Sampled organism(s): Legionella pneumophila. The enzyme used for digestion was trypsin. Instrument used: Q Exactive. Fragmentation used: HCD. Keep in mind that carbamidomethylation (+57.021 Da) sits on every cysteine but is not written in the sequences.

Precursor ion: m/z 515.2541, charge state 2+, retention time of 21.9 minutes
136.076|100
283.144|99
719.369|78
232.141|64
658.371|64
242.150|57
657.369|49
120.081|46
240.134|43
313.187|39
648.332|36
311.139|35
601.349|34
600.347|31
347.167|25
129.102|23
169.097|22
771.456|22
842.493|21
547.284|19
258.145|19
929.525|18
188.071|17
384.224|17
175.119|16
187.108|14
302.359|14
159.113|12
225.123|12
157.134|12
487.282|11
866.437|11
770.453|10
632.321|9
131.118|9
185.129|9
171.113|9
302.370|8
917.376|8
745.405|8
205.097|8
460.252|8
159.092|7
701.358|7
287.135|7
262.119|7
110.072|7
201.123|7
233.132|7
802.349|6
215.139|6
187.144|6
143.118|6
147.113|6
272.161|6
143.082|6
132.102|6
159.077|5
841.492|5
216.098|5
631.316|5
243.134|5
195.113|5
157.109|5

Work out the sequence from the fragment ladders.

With m/z 515.2541 and charge 2+, the precursor has a neutral mass of 1028.494 Da.

y series, read from the C-terminus, beginning at water plus a proton (19.018):
y1 175.119: +156.101 = R
y2 232.141: +57.022 = G
y3 347.167: +115.026 = maybe D
y4 460.252: +113.085 = L/I
y5 547.284: +87.032 = S
y6 648.332: +101.048 = T
y7 719.369: +71.037 = A
y8 866.437: +147.068 = F
Mass difference, last y ion to MH+: 163.06 = Y

Combined: YFATSL{115.026}GR. These steps give only the mass of each gap. Leu and Ile weigh the same, so both are written L.

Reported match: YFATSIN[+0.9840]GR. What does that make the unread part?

The gap of 115.026 is N[+0.9840], calculated 115.027.
Whole peptide: calculated 1028.493 Da, measured 1028.494.

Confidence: 99%
Ions assigned:
175.119  y1 +R
232.141  y2 +G
347.167  y3 +N[+0.9840]
460.252  y4 +I
547.284  y5 +S
648.332  y6 +T
719.369  y7 +A
866.437  y8 +F
311.139  b2 +YF
157.109  y1-18
701.358  y7-18
283.144  a2
201.123  int(SI)
120.081  immonium F
136.076  immonium Y